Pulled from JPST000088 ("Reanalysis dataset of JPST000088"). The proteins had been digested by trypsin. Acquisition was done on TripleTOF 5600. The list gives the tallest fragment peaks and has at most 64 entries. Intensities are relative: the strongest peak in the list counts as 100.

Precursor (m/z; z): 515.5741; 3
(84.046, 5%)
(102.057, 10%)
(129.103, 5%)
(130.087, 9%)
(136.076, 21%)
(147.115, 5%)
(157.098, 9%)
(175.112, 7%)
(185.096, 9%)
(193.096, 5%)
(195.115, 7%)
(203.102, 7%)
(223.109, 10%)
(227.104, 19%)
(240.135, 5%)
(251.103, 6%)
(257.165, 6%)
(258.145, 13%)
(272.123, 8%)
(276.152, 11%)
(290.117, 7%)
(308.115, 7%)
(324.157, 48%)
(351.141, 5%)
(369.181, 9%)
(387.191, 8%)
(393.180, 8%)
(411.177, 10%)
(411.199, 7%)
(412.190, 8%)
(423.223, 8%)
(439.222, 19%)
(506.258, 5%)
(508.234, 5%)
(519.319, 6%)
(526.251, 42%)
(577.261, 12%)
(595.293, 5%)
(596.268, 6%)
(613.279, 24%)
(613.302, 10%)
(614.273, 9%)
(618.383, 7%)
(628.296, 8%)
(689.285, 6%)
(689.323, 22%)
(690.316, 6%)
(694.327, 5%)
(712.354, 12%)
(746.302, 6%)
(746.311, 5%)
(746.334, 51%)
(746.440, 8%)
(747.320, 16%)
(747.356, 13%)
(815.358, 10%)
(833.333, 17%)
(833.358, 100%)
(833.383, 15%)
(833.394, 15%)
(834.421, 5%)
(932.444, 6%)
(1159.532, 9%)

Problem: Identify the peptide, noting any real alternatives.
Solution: TTSPPEVSGYSYEK, confident, 99%

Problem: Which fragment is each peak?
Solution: y1 (147.115), y2 (276.152), y3 (439.222), y4 (526.251), y5 (689.323), y6 (746.334), y7 (833.358), y8 (932.444), y11(2+) (628.296), b2 (203.102), b4 (387.191), b6 (613.279), b7 (712.354), y1-H2O (129.103), y1-NH3 (130.087), y2-H2O (258.145), y4-H2O (508.234), y7-H2O (815.358), b2-H2O (185.096), b3-H2O (272.123), b4-H2O (369.181), b7-H2O (694.327), internal PP (195.115), internal YS-CO (223.109), internal PE (227.104), internal YS (251.103), internal PPE (324.157), internal PPEV (423.223), immonium E (102.057), immonium Y (136.076)

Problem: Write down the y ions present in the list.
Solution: y1, y2, y3, y4, y5, y6, y7, y8 and y11.

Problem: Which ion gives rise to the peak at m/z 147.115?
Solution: The m/z 147.115 peak is y1, meaning the last residue (K), charge 1+.